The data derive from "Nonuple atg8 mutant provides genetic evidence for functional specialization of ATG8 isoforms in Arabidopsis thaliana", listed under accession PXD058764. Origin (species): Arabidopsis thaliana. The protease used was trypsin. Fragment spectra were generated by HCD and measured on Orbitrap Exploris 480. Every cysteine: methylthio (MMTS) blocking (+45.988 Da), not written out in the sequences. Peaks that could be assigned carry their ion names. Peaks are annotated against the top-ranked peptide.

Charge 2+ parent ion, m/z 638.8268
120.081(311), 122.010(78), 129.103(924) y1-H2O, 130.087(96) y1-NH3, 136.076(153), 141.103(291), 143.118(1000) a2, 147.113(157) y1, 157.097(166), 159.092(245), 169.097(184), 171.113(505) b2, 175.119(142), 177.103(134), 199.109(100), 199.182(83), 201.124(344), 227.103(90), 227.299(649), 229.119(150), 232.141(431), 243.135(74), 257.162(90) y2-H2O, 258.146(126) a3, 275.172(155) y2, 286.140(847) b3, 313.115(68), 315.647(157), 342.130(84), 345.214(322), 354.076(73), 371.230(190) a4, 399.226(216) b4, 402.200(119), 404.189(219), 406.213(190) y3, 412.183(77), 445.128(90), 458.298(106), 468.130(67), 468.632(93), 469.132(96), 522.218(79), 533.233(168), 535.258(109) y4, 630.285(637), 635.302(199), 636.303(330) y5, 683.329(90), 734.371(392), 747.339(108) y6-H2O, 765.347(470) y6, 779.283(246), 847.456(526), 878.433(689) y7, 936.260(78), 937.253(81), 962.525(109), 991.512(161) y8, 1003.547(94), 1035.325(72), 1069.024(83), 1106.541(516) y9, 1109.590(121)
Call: AVDIIETEMQK (very strong, 99%)
Modified residues: none
Chemical formula: C54H93N13O20S
Mass error: +0.8 ppm
Bonds covered: 9 of 10